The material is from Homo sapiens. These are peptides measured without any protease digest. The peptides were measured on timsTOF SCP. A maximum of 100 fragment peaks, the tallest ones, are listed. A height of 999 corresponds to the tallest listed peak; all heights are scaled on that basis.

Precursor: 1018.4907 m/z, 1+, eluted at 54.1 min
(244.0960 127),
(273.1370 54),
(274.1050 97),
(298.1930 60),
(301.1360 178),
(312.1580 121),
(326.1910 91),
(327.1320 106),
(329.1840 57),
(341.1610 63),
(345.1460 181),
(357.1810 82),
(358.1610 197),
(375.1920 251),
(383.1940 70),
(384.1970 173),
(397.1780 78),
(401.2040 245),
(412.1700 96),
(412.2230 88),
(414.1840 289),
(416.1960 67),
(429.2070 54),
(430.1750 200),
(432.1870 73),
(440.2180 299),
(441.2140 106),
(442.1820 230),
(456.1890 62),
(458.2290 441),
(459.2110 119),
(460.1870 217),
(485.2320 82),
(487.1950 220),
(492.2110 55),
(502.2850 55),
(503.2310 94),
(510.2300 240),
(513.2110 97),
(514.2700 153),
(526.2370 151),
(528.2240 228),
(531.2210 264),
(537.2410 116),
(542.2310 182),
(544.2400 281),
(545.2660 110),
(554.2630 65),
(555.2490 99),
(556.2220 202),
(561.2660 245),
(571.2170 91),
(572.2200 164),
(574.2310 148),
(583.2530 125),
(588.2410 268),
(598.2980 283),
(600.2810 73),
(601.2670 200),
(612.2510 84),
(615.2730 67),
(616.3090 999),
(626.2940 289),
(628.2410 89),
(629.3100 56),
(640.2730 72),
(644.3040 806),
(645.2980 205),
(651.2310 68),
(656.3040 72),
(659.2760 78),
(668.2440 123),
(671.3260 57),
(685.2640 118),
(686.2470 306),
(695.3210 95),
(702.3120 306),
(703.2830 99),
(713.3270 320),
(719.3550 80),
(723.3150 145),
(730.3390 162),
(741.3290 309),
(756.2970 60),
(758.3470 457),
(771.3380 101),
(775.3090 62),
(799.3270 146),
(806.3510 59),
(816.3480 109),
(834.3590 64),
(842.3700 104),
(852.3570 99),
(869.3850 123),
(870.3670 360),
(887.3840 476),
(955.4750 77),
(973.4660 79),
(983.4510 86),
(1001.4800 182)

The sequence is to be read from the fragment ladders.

A precursor at m/z 1018.4907 with charge 1+ means a neutral mass of 1017.483 Da.

y fragments, read from the C-terminus, starting with one water and one proton (19.018):
y ion 375.1920: +356.1742 = unidentified residues
y ion 561.2660: +186.0740 = W
y ion 719.3550: +158.0890 = possibly A + S, or G + T
Delta (MH+ - last y): 299.14 = unidentified residues

b series, N-terminal residue first, counted from a proton (1.007):
b ion 401.2040: +400.1967 = unidentified residues
b ion 458.2290: +57.0250 = G
b ion 644.3040: +186.0750 = W
b ion 758.3470: +114.0430 = N
b ion 887.3840: +129.0370 = E
Between the last b ion and the whole peptide (MH+ - H2O): 113.10 = L/I

b 401.2040 plus y 719.3550 differs from the neutral mass plus two protons by 101.06 = T

These singly charged ions give only part of the sequence: <gap 299.14>TGWNEL. L stands for leucine or isoleucine, which have the same mass.

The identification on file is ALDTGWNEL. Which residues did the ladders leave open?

299.14 Da is ALD, whose residues add up to 299.148.
Peptide mass: 1017.477 Da (calculated).

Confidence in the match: secure
Explained peaks:
ion	m/z
y3	375.1920
y4	561.2660
y6	719.3550
y7	834.3590
b4	401.2040
b5	458.2290
b6	644.3040
b7	758.3470
b8	887.3840
y3-H2O	357.1810
y4-NH3	544.2400
y5-H2O	600.2810
y5-NH3	601.2670
y6-NH3	702.3120
y7-H2O	816.3480
b4-H2O	383.1940
b5-H2O	440.2180
b6-H2O	626.2940
b7-NH3	741.3290
b8-H2O	869.3850
b8-NH3	870.3670
a6	616.3090
precursor-NH3	1001.4800
int. DTG	274.1050
int. WNE	430.1750
int. DTGW	460.1870
int. GWNE	487.1950
b5-H2O isotope	441.2140
b6 isotope	645.2980